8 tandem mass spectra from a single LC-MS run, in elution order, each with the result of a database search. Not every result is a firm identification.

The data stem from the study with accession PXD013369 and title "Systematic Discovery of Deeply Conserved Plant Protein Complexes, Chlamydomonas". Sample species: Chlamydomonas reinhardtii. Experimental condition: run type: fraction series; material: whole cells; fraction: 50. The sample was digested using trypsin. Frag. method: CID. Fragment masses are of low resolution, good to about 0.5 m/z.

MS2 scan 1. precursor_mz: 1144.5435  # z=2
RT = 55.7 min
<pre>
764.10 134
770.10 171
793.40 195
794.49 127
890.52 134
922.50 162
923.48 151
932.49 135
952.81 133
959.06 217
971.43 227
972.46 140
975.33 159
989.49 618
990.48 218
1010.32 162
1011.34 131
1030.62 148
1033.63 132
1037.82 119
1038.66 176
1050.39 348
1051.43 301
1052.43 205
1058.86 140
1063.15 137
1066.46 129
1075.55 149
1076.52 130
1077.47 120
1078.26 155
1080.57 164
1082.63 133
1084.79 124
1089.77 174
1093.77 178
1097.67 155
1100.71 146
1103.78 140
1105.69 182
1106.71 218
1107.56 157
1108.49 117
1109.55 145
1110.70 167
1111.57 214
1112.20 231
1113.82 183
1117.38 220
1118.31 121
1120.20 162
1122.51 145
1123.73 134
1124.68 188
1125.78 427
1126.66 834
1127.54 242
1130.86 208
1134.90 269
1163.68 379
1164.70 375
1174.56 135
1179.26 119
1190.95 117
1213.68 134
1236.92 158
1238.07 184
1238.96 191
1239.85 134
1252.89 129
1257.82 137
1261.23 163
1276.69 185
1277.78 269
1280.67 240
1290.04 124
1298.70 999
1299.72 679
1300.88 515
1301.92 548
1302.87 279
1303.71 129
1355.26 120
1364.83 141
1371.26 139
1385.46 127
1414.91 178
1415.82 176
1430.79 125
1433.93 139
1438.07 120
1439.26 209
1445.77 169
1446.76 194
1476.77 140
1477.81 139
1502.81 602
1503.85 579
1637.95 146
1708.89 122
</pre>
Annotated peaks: none made
Ranking: unknown

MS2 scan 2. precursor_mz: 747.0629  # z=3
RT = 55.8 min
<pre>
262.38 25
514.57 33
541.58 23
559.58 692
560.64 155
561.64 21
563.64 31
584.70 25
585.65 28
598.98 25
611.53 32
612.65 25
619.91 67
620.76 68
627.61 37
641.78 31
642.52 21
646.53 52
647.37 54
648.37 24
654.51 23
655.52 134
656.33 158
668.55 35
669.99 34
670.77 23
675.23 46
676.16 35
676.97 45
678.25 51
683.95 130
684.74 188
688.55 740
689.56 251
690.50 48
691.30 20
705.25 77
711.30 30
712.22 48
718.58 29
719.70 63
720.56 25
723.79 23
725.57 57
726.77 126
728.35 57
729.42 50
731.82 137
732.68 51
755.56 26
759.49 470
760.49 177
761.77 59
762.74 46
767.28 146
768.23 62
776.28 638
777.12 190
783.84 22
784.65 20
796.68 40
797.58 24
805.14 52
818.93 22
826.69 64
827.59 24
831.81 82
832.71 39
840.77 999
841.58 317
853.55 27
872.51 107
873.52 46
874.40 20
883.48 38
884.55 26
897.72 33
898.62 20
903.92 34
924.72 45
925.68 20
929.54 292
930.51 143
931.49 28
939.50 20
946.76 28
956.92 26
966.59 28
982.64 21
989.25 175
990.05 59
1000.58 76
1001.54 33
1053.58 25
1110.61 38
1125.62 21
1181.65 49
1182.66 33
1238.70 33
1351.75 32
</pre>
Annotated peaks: 559.58 is y(5)+, 688.55 is y(6)+ +E, 759.49 is y(7)+ +A, 872.51 is y(8)+ +L, 929.54 is y(9)+ +G, 1000.58 is y(10)+ +A, 642.52 is b(7)+, 883.48 is b(10)+ +GLA, 1125.62 is b(12)+ +EL, 1238.70 is b(13)+ +L, 619.91 is b(13)++, 655.52 is b(14)++ +A, 683.95 is b(15)++ +G, 776.28 is b(17)++ +LA, 840.77 is b(18)++ +E, 989.25 is b(21)++ +PAE, 767.28 is b(17)-H2O++, 831.81 is b(18)-H2O++, 731.82 is b(16)-H2O++ or b(16)-NH3++, 560.64 is y(5)+ isotope, 689.56 is y(6)+ isotope, 760.49 is y(7)+ isotope, 873.52 is y(8)+ isotope, 884.55 is b(10)+ isotope, 930.51 is y(9)+ isotope, 1001.54 is y(10)+ isotope
Ranking:
- KQEGAAGGLAELLAGLAEPAESR as its M+1 isotope - near certain, 99%
Chemical formula: C95H160N28O34
Calculated mass: 2237.1652 Da
Matched intensity: 63%
Bond coverage: 10 of 22

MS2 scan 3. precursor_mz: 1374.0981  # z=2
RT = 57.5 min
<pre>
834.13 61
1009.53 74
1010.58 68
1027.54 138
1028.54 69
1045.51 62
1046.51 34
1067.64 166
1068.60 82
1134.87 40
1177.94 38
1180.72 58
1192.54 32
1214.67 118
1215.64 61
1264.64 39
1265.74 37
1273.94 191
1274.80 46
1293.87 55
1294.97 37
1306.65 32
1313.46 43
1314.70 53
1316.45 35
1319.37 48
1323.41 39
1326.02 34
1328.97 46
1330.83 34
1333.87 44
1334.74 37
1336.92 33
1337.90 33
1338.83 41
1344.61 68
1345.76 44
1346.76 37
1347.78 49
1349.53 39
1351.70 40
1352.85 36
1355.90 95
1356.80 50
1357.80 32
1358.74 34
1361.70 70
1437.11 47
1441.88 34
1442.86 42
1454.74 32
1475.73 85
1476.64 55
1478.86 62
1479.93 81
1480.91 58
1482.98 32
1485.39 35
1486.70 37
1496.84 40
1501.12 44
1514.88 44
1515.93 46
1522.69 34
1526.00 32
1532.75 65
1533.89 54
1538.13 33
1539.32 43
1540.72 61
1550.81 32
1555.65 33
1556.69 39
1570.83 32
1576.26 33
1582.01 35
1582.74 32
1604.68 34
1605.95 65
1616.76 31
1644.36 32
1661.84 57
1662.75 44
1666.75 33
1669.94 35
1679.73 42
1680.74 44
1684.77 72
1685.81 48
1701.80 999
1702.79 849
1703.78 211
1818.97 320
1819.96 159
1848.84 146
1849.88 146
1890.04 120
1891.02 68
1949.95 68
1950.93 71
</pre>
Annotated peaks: 1067.64 is y(9)+, 1214.67 is y(10)+ +F, 1361.70 is y(11)+ +F, 1475.73 is y(12)+ +N, 1604.68 is y(13)+ +E, 1701.80 is y(14)+ +P, 1848.84 is y(15)+ +F, 1949.95 is y(16)+ +T, 1273.94 is y(21)++, 1045.51 is b(9)+, 1532.75 is b(13)+, 1679.73 is b(14)+ +F, 1684.77 is y(14)-NH3+, 1027.54 is b(9)-H2O+, 1661.84 is b(14)-H2O+, 1028.54 is b(9)-H2O+ isotope, 1046.51 is b(9)+ isotope, 1068.60 is y(9)+ isotope, 1215.64 is y(10)+ isotope, 1476.64 is y(12)+ isotope, 1533.89 is b(13)+ isotope, 1680.74 is b(14)+ isotope, 1685.81 is y(14)-NH3+ isotope, 1702.79 is y(14)+ isotope, 1849.88 is y(15)+ isotope, 1950.93 is y(16)+ isotope
Ranking:
- TVYDGTC[+57.0215]TFPENFFGC[+57.0215]EELAFNK as its M+1 isotope - near certain, 98%
Chemical formula: C123H172N28O40S2
Calculated mass: 2745.1727 Da
Matched intensity: 50%
Bond coverage: 9 of 22

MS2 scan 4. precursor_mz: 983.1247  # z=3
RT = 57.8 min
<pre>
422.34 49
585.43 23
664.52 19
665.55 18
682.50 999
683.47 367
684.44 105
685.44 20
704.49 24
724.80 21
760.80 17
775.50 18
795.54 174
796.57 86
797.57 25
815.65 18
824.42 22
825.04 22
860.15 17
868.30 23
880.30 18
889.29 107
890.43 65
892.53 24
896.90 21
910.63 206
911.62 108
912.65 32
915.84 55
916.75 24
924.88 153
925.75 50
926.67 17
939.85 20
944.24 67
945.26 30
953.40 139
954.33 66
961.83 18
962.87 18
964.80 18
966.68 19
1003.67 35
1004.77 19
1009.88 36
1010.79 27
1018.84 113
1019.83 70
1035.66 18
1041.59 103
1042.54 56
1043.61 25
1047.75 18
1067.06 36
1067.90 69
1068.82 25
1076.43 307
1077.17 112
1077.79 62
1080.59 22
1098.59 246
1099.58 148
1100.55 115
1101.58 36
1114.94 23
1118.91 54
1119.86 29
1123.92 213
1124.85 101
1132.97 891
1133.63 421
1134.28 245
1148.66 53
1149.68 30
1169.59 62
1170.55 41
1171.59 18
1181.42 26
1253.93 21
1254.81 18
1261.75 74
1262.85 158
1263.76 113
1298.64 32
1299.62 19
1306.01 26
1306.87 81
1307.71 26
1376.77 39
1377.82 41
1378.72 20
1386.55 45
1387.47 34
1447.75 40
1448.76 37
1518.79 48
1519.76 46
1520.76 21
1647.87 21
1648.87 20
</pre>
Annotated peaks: 422.34 is y(3)+ +SC[+57.0215]R, 682.50 is y(5)+ +PY, 795.54 is y(6)+ +L, 910.63 is y(7)+ +D, 1041.59 is y(8)+ +M, 1098.59 is y(9)+ +G, 1169.59 is y(10)+ +A, 1298.64 is y(11)+ +E, 1035.66 is b(9)+, 1148.66 is b(10)+ +L, 1261.75 is b(11)+ +L, 1376.77 is b(12)+ +D, 1647.87 is b(15)+ +AAE, 889.29 is b(16)++ +E, 924.88 is b(17)++ +A, 953.40 is b(18)++ +G, 1018.84 is b(19)++ +M, 1076.43 is b(20)++ +D, 1132.97 is b(21)++ +L, 1181.42 is b(22)++ +P, 1262.85 is b(23)++ +Y, 892.53 is y(7)-H2O+, 1080.59 is y(9)-H2O+, 1123.92 is b(21)-H2O++, 683.47 is y(5)+ isotope, 796.57 is y(6)+ isotope, 911.62 is y(7)+ isotope, 1042.54 is y(8)+ isotope, 1099.58 is y(9)+ isotope, 1149.68 is b(10)+ isotope, 1170.55 is y(10)+ isotope, 1299.62 is y(11)+ isotope, 1648.87 is b(15)+ isotope
Ranking:
- TIDVEADKYLLDAAEEAGMDLPYSC[+57.0215]R as its M+2 isotope - near certain, 99%
Chemical formula: C126H197N31O46S2
Calculated mass: 2944.3470 Da
Matched intensity: 62%
Bond coverage: 13 of 25

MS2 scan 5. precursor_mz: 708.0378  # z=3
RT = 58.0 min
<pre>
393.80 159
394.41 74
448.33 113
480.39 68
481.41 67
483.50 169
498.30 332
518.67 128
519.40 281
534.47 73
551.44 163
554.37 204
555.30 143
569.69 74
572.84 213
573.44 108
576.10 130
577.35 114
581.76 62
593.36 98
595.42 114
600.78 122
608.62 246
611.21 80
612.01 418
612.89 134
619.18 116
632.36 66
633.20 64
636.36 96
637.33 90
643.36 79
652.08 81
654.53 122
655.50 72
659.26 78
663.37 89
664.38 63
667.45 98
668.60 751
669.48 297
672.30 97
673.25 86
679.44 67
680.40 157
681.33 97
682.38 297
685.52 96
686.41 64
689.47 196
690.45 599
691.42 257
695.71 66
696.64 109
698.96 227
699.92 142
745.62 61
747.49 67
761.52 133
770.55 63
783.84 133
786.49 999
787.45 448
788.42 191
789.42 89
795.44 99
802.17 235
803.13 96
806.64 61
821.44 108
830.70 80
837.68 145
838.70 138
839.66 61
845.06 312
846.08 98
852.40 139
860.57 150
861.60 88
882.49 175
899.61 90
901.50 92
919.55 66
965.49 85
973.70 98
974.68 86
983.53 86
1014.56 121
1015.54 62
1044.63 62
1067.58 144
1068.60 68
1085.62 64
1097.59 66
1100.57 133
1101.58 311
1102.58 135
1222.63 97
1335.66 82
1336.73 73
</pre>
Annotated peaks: 448.33 is y(3)+ +C[+57.0215]LR, 519.40 is y(4)+ +A, 632.36 is y(5)+ +L, 689.47 is y(6)+ +G, 786.49 is y(7)+ +P, 899.61 is y(8)+ +L, 1014.56 is y(9)+ +D, 1085.62 is y(10)+ +A, 667.45 is b(6)+, 852.40 is b(8)+ +GQ, 965.49 is b(9)+ +L, 483.50 is b(9)++, 1222.63 is b(12)+ +AAD, 612.01 is b(12)++, 1335.66 is b(13)+ +L, 668.60 is b(13)++, 745.62 is b(15)++ +PG, 802.17 is b(16)++ +L, 837.68 is b(17)++ +A, 534.47 is y(10)-H2O++, 690.45 is y(13)-H2O++, 554.37 is b(5)+ or b(11)++, 787.45 is y(7)+ isotope, 1015.54 is y(9)+ isotope, 1336.73 is b(13)+ isotope
Ranking:
- HMDAVLGQLAADLPGLAC[+57.0215]LR as its M+1 isotope - near certain, 99%
Chemical formula: C91H153N27O27S2
Calculated mass: 2120.0871 Da
Matched intensity: 38%
Bond coverage: 11 of 19

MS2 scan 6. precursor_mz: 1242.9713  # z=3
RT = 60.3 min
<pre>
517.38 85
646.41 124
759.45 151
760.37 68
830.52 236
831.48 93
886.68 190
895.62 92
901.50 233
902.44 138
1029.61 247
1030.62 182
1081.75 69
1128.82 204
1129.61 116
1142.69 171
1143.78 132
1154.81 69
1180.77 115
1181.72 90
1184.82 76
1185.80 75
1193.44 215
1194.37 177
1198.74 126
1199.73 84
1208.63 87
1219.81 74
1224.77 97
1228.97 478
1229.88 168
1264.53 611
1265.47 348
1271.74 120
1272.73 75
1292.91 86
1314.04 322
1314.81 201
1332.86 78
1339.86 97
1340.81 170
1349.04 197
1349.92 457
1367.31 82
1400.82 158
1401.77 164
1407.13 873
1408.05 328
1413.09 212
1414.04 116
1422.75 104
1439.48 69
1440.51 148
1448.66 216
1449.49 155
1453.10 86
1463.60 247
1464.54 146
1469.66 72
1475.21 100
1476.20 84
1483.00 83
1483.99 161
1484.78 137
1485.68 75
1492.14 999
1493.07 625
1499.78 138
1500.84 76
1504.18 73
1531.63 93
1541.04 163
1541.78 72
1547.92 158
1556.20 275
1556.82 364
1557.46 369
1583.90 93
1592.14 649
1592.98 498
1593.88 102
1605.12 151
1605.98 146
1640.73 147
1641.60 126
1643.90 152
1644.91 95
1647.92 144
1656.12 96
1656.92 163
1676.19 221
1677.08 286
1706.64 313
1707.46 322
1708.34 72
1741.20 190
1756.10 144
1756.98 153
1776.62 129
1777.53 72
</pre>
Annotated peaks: 517.38 is y(5)+, 646.41 is y(6)+ +E, 759.45 is y(7)+ +L, 830.52 is y(8)+ +A, 901.50 is y(9)+ +A, 1029.61 is y(10)+ +Q, 1142.69 is y(11)+ +L, 1271.74 is y(12)+ +E, 1400.82 is y(13)+ +E, 1499.78 is y(14)+ +V, 1643.90 is y(16)+ +GS, 886.68 is y(17)++ +K, 1264.53 is y(24)++, 1314.04 is y(25)++ +V, 1349.92 is y(26)++ +A, 1407.13 is y(27)++ +D, 1492.14 is y(29)++ +GL, 1556.82 is y(30)++ +E, 1592.14 is y(31)++ +A, 1706.64 is y(33)++ +TQ, 1198.74 is b(12)+, 1340.81 is b(14)+ +AA, 1469.66 is b(15)+ +E, 1583.90 is b(16)+ +N, 1292.91 is b(25)++, 1448.66 is b(28)++ +LQA, 1541.04 is b(30)++ +AL, 1741.20 is b(34)++, 1776.62 is b(35)++ +A, 1184.82 is y(22)-H2O++, 895.62 is b(9)-H2O+, 1081.75 is b(11)-H2O+, 1180.77 is b(12)-H2O+, 1154.81 is b(23)-H2O++, 760.37 is y(7)+ isotope, 831.48 is y(8)+ isotope, 902.44 is y(9)+ isotope, 1030.62 is y(10)+ isotope, 1143.78 is y(11)+ isotope, 1181.72 is b(12)-H2O+ isotope, 1199.73 is b(12)+ isotope, 1272.73 is y(12)+ isotope, 1401.77 is y(13)+ isotope, 1500.84 is y(14)+ isotope, 1644.91 is y(16)+ isotope
Ranking:
- TIVTQAEGLDAVAAENEQ[+0.9840]LKGSVEELQAALEAAEAR as its M+1 isotope - toss-up, 45%
- TIVTQAEGLDAVAAEN[+0.9840]EQLKGSVEELQAALEAAEAR as its M+1 isotope - toss-up, 40%

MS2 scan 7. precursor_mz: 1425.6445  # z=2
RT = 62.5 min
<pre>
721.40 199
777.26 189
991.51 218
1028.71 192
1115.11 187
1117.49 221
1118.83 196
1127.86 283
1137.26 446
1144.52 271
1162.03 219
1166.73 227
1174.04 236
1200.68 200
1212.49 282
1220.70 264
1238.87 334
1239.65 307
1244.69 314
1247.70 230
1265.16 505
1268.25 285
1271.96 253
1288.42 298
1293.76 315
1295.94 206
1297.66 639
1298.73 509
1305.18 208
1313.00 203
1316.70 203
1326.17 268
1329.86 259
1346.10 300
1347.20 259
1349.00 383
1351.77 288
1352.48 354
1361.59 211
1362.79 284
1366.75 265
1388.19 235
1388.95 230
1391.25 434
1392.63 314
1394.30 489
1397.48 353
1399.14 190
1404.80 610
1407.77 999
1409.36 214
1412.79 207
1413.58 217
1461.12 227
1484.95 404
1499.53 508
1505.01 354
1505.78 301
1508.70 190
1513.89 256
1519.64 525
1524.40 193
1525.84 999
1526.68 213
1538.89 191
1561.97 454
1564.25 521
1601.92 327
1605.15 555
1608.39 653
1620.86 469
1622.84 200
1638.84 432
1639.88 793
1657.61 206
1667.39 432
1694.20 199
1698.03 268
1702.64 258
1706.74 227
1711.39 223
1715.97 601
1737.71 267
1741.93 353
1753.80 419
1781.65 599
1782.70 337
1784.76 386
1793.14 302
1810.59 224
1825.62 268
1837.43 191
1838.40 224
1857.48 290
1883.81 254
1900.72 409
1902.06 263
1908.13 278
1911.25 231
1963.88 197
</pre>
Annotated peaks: 1297.66 is y(11)+, 1412.79 is y(12)+ +D, 1525.84 is y(13)+ +L, 1638.84 is y(14)+ +L, 1753.80 is y(15)+ +D, 1900.72 is y(16)+ +F, 1508.70 is y(13)-NH3+, 1883.81 is y(16)-NH3+, 1706.74 is b(15)-NH3+, 1298.73 is y(11)+ isotope, 1526.68 is y(13)+ isotope
Ranking:
- VEEYADEIFDLLDNGAHMYFC[+57.0215]GLK as its M+1 isotope - likely, 75%

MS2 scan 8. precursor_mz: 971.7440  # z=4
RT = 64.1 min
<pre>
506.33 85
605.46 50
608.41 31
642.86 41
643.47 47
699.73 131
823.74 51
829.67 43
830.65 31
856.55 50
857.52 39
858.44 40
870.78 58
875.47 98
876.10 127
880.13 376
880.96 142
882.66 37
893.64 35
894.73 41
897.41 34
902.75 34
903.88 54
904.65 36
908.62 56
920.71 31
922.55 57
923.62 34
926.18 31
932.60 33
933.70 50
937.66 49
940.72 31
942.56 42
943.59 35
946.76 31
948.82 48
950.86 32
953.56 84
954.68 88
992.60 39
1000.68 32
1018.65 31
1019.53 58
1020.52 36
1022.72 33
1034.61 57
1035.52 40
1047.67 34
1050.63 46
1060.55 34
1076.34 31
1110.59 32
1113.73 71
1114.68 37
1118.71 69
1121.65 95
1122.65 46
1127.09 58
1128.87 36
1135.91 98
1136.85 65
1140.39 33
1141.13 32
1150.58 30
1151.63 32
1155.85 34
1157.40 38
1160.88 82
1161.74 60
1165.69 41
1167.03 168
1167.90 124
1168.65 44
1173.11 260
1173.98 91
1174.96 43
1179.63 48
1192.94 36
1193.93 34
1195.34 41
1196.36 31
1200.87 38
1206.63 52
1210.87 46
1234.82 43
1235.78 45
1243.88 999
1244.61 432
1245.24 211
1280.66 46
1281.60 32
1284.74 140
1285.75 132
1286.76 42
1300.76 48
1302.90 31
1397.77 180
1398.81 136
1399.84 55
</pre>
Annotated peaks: 506.33 is y(4)+, 605.46 is y(5)+ +V, 1034.61 is y(9)+, 1165.69 is y(10)+ +M, 1280.66 is y(11)+ +D, 1243.88 is y(23)++, 608.41 is b(6)+, 893.64 is b(9)+ +DAV, 992.60 is b(10)+ +V, 1121.65 is b(11)+ +E, 1284.74 is b(12)+ +Y, 1397.77 is b(13)+ +L, 875.47 is b(9)-H2O+, 1035.52 is y(9)+ isotope, 1122.65 is b(11)+ isotope, 1281.60 is y(11)+ isotope, 1285.75 is b(12)+ isotope, 1398.81 is b(13)+ isotope
Ranking:
- GVQPLLDAVVEYLPSPLDIEAVQGVDMNDAEVSMIR as its M+1 isotope - very likely, 90%
Chemical formula: C170H276N42O57S2
Calculated mass: 3881.9431 Da
Matched intensity: 30%
Bond coverage: 11 of 35